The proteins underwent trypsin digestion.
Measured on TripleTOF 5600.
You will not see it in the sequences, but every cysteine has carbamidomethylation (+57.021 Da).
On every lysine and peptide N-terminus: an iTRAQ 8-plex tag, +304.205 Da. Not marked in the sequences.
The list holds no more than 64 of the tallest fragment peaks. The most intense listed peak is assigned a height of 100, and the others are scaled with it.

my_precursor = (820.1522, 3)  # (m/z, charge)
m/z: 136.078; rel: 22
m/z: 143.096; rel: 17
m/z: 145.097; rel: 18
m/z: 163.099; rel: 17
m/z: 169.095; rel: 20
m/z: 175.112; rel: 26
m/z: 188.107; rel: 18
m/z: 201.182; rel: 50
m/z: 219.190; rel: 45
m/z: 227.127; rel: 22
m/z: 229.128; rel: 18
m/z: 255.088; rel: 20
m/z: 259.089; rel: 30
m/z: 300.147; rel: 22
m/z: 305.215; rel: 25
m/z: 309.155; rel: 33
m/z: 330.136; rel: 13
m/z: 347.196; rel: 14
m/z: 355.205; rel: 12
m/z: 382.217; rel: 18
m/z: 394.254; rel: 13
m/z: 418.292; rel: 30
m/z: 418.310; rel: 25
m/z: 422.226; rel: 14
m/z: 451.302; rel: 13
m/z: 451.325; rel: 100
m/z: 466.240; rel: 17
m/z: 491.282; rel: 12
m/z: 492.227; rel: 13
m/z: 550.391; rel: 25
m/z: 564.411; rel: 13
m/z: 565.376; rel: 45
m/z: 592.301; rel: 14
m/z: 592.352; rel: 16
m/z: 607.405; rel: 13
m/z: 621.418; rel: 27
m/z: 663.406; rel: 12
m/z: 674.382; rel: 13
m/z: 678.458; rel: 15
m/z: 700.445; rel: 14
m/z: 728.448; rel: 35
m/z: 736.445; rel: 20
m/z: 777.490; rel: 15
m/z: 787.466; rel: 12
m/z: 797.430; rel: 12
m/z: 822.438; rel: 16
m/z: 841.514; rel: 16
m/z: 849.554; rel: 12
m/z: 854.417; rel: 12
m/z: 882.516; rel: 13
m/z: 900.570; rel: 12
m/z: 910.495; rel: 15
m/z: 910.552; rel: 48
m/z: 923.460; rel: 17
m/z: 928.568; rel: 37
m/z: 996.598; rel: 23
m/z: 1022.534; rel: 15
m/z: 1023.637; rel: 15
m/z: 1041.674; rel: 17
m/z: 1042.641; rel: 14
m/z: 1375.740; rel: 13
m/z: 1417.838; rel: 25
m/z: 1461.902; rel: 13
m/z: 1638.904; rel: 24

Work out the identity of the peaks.
451.325 y1+ +K, 550.391 y2+ +V, 621.418 y3+ +A, 736.445 y4+ +D, 996.598 y6+ +FI, 1417.838 y10+, 418.292 b1+ +L, 565.376 b2+ +F, 841.514 b4+ +YL, 910.552 b5-H2O+, 1023.637 b6-H2O+, 700.445 a3+, 309.155 int. PPN, 136.078 immonium Y, 305.215 cleaved tag

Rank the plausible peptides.
LFYLSIPPNIFIDAVK
Probability: 0.98

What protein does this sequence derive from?
Glucose-6-phosphate 1-dehydrogenase (Ahy_A04g017237, A0A445DAE4), residues 224 to 239 (shared; other genes: 2).

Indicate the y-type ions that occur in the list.
y1, y2, y3, y4, y6 and y10.